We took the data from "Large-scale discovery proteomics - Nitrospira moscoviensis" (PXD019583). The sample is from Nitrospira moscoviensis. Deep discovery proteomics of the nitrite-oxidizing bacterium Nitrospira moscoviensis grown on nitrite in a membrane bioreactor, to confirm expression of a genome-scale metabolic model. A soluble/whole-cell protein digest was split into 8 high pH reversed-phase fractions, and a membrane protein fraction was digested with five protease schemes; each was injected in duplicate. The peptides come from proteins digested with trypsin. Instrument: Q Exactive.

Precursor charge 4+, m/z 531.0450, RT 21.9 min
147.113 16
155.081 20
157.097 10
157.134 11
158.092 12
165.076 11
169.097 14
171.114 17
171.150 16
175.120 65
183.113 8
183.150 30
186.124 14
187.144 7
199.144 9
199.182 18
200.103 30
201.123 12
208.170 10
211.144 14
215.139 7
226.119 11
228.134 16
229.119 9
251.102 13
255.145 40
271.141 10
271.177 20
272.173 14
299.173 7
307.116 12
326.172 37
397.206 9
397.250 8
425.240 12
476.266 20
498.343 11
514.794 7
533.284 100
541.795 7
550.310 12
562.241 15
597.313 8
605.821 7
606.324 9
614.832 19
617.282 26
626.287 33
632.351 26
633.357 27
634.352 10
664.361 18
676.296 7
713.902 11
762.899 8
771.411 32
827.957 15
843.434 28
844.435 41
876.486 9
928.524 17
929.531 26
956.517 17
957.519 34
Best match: AGAVAPLDVVEAGQEVQRRR
ID confidence: 99%
Competing matches: none
Chemical formula: C89H153N31O29
Error: +2.8 ppm
Share of listed intensity explained: 32%
Cleavages seen: 11 of 19
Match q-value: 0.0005
From protein: Putative Outer membrane efflux protein (NITMOv2_4293, A0A0K2GI97)
Protein positions: 225-244
Organism: Nitrospira moscoviensis
Assignments:
158.09  y1-NH3
175.12  y1
200.10  b3
228.13  internal GAV
271.18  a4
299.17  b4
326.17  internal PLD
425.24  internal PLDV
476.27  y12^3+
514.79  y8^2+
541.80  y9-NH3^2+
550.31  y9^2+
605.82  y10-H2O^2+
606.32  y10-NH3^2+
614.83  y10^2+
664.36  y11^2+
713.90  y12^2+
762.90  y13-NH3^2+
771.41  y13^2+
827.96  y14^2+
876.49  y15^2+
Looks chimeric with: AGDRVVTSGLVGGFPR (3+, m/z 529.96): y2 272.17, y5 533.28, y6 632.35, b9 843.43, b10 956.52